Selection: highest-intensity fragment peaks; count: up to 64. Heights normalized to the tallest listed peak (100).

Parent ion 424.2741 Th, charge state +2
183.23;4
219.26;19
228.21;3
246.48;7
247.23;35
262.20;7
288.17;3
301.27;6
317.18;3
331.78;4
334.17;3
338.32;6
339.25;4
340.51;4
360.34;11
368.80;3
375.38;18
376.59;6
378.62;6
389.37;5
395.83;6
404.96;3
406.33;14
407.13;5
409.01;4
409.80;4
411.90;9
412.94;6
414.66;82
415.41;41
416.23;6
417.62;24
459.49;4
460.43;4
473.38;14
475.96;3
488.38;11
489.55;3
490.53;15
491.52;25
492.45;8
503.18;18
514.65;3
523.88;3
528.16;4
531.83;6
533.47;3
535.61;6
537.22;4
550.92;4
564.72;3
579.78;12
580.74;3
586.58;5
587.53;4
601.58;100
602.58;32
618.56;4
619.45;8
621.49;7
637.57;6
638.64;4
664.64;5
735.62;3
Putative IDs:
1) FVLLISR - 0.45
2) FVLLLSR - 0.45
Leucine and isoleucine cannot be told apart here.
Neutral mass: 846.534 Da
Assigned peaks for the first candidate:
183.23;4 unknown
219.26;19 a2
228.21;3 unknown
246.48;7 unknown
247.23;35 b2
262.20;7 y2
288.17;3 unknown
301.27;6 unknown
317.18;3 unknown
331.78;4 unknown
334.17;3 unknown
338.32;6 unknown
339.25;4 unknown
340.51;4 unknown
360.34;11 b3
368.80;3 unknown
375.38;18 y3
376.59;6 unknown
378.62;6 unknown
389.37;5 unknown
395.83;6 unknown
404.96;3 unknown
406.33;14 unknown
407.13;5 unknown
409.01;4 unknown
409.80;4 unknown
411.90;9 unknown
412.94;6 unknown
414.66;82 unknown
415.41;41 unknown
416.23;6 unknown
417.62;24 unknown
459.49;4 unknown
460.43;4 unknown
473.38;14 b4
475.96;3 unknown
488.38;11 y4
489.55;3 y4 isotope
490.53;15 unknown
491.52;25 unknown
492.45;8 unknown
503.18;18 unknown
514.65;3 unknown
523.88;3 unknown
528.16;4 unknown
531.83;6 unknown
533.47;3 unknown
535.61;6 unknown
537.22;4 unknown
550.92;4 unknown
564.72;3 unknown
579.78;12 unknown
580.74;3 unknown
586.58;5 b5
587.53;4 unknown
601.58;100 y5
602.58;32 y5 isotope
618.56;4 unknown
619.45;8 unknown
621.49;7 unknown
637.57;6 unknown
638.64;4 unknown
664.64;5 unknown
735.62;3 unknown

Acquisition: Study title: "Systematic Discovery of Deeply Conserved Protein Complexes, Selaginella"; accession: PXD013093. The sample was sourced from Selaginella moellendorffii. Recorded for this sample: run type: fraction series; material: green tissue; extract: native protein extract, size exclusion chromatography; fraction: SEC fraction 04. Proteolytic enzyme: trypsin. The data come from Orbitrap Fusion Lumos. MS2 resolution: low (0.5 m/z tolerance).